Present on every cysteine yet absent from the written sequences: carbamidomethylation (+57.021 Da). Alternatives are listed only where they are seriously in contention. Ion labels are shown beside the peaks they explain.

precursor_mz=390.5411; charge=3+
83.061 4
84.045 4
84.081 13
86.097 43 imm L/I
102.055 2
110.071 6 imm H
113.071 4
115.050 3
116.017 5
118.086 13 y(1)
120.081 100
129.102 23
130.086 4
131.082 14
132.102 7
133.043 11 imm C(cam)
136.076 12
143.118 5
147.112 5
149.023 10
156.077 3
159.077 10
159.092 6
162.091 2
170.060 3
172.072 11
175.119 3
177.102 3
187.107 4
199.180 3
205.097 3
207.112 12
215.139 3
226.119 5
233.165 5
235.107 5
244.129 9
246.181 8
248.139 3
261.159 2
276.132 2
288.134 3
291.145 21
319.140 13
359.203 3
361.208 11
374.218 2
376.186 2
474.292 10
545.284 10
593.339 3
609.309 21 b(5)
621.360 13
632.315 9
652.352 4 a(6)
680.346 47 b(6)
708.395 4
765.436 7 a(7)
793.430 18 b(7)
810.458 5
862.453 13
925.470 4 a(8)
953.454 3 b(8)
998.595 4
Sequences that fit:
1. RSIHDALCVV - 0.98
Molecular formula: C49H84N16O15S
Mass error: -0.7 ppm
Bond coverage: 5 of 9
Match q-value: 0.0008
Cleavage: one end was not made by the enzyme

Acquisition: Material from Nematostella vectensis was analysed. The proteins were cleaved with trypsin. Run on Q Exactive. Fragment peaks have been charge-reduced to 1+ wherever their charge could be determined.